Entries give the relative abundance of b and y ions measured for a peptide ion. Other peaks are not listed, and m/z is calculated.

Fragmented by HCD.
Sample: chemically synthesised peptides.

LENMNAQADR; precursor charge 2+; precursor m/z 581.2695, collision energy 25
175.119 <0.08> y1
243.134 <0.56> b2
290.146 <0.08> y2
357.177 <0.31> b3
361.183 <0.20> y3
403.185 <0.03> y7 2+
460.206 <0.18> y8 2+
488.217 <0.05> b4
489.242 <0.25> y4
524.727 <0.07> y9 2+
560.279 <0.31> y5
602.260 <0.05> b5
673.297 <0.04> b6
674.322 <0.59> y6
801.356 <0.02> b7
805.362 <0.28> y7
919.405 <1.00> y8
987.420 <0.01> b9
1048.448 <0.13> y9

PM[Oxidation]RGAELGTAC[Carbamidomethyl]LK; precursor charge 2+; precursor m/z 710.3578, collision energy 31
147.113 <1.00> y1
260.197 <1.00> y2
420.228 <1.00> y3
491.265 <0.40> y4
500.748 <0.40> b10 2+
580.763 <0.60> b11 2+
592.312 <0.20> y5
649.334 <0.40> y6
658.298 <0.40> b6
762.418 <0.40> y7
771.382 <0.40> b7
1000.488 <0.60> b10
1019.519 <0.20> y10
1160.519 <0.40> b11
1273.603 <0.40> b12

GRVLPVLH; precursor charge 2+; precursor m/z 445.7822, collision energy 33
156.077 <1.00> y1
214.130 <0.02> b2
262.171 <0.12> b5 2+
269.161 <0.14> y2
313.198 <0.02> b3
426.282 <0.13> b4
465.282 <0.03> y4
523.335 <0.03> b5
622.404 <0.37> b6
735.488 <0.30> b7

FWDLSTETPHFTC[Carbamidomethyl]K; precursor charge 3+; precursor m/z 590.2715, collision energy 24
147.113 <0.01> y1
307.143 <0.02> y2
334.155 <0.31> b2
346.663 <0.01> y5 2+
395.189 <0.03> y6 2+
408.191 <0.04> y3
445.713 <0.03> y7 2+
449.182 <0.19> b3
510.234 <0.03> y8 2+
555.260 <0.04> y4
560.758 <0.11> y9 2+
562.266 <0.02> b4
604.274 <0.42> y10 2+
660.816 <0.22> y11 2+
692.318 <0.02> y5
718.330 <1.00> y12 2+
789.371 <0.16> y6
811.369 <0.16> y13 2+
890.419 <0.07> y7
1019.461 <0.04> y8
1120.509 <0.04> y9
1207.541 <0.04> y10

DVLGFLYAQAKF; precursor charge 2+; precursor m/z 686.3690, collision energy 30
215.103 <1.00> b2
294.181 <0.26> y2
328.187 <0.30> b3
365.218 <0.21> y3
385.208 <0.29> b4
493.277 <0.32> y4
532.277 <0.26> b5
564.314 <0.42> y5
727.377 <0.58> y6
840.461 <0.50> y7
987.530 <0.31> y8
1044.551 <0.99> y9
1078.557 <0.12> b10
1157.635 <0.34> y10
1206.652 <0.10> b11

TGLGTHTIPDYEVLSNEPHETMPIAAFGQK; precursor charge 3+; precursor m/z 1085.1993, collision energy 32
147.113 <0.37> y1
159.076 <0.07> b2
240.134 <0.12> y4 2+
275.171 <0.10> y2
329.182 <0.05> b4
332.193 <0.58> y3
479.261 <0.55> y4
550.298 <0.44> y5
567.289 <0.30> b6
578.785 <0.07> b11 2+
621.336 <0.44> y6
643.307 <0.35> b12 2+
665.335 <0.17> y12 2+
668.336 <0.55> b7
692.841 <0.12> b13 2+
713.861 <0.75> y13 2+
781.420 <1.00> b8
831.472 <0.94> y8
835.404 <0.08> y15 2+
878.920 <0.15> y16 2+
914.442 <0.12> b17 2+
935.462 <0.14> y17 2+
962.513 <0.25> y9
984.996 <0.07> y18 2+
993.500 <0.20> b10
1049.517 <0.08> y19 2+
1063.560 <0.51> y10
1096.019 <0.10> b20 2+
1131.049 <0.06> y20 2+
1146.543 <0.19> b21 2+
1156.563 <0.12> b11
1192.603 <0.32> y11
1212.063 <0.21> b22 2+
1237.089 <0.74> y22 2+
1260.589 <0.06> b23 2+
1285.606 <0.29> b12
1293.631 <0.17> y23 2+
1317.131 <0.11> b24 2+
1329.662 <0.17> y12
1344.155 <0.17> y24 2+
1384.674 <0.24> b13
1412.684 <0.10> y25 2+
1426.715 <0.62> y13
1497.758 <0.10> b14
1669.800 <0.07> y15
1756.832 <0.12> y16
1827.876 <0.14> b17

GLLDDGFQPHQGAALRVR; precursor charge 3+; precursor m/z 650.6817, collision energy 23
171.113 <0.15> b2
284.197 <0.10> b3
371.738 <0.02> y7 2+
399.224 <0.05> b4
435.767 <0.02> y8 2+
504.297 <0.02> y9 2+
514.251 <0.05> b5
552.823 <0.30> y10 2+
616.852 <0.16> y11 2+
690.386 <0.09> y12 2+
718.341 <0.02> b7
718.897 <0.37> y13 2+
776.411 <0.40> y14 2+
833.924 <1.00> y15 2+
838.929 <0.01> b16 2+
846.399 <0.03> b8
890.466 <0.56> y16 2+

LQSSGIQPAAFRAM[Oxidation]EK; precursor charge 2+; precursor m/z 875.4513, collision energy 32
147.113 <0.03> y1
242.150 <0.56> b2
276.155 <0.03> y2
329.182 <0.14> b3
416.214 <0.02> b4
423.191 <0.02> y3
473.235 <0.21> b5
494.228 <0.04> y4
518.766 <0.05> y9 2+
582.795 <0.02> y10 2+
586.320 <0.19> b6
650.329 <0.06> y5
667.848 <0.02> y12 2+
711.364 <0.04> y13 2+
714.378 <0.09> b7
754.880 <0.13> y14 2+
797.397 <0.09> y6
811.431 <0.04> b8
818.909 <0.02> y15 2+
868.435 <0.09> y7
939.472 <0.06> y8
1036.524 <1.00> y9
1100.573 <0.27> b11
1164.583 <0.32> y10
1256.675 <0.01> b12
1277.667 <0.04> y11
1327.712 <0.01> b13
1334.688 <0.07> y12
1421.721 <0.05> y13
1474.747 <0.01> b14
1508.753 <0.17> y14

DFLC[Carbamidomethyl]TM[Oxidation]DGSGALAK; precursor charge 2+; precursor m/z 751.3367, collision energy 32
147.113 <0.13> y1
218.150 <0.20> y2
263.103 <1.00> b2
331.234 <0.14> y3
376.187 <0.26> b3
402.271 <0.05> y4
433.208 <0.02> y9 2+
459.293 <0.11> y5
483.732 <0.05> y10 2+
536.217 <0.03> b4
546.325 <0.06> y6
563.747 <0.18> y11 2+
603.346 <0.32> y7
620.289 <0.07> y12 2+
718.373 <0.32> y8
865.408 <0.28> y9
966.456 <0.53> y10
1126.487 <0.41> y11
1239.571 <0.08> y12

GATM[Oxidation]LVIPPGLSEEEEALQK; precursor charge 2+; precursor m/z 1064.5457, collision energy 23
377.149 <0.01> b4
490.233 <0.07> b5
589.301 <0.33> b6
702.385 <0.91> b7
713.857 <0.04> y13 2+
799.438 <0.03> b8
949.993 <0.01> y17 2+
1062.495 <0.01> y9
1232.600 <0.01> y11
1329.653 <0.03> y12
1426.706 <1.00> y13
1539.790 <0.11> y14
1638.859 <0.02> y15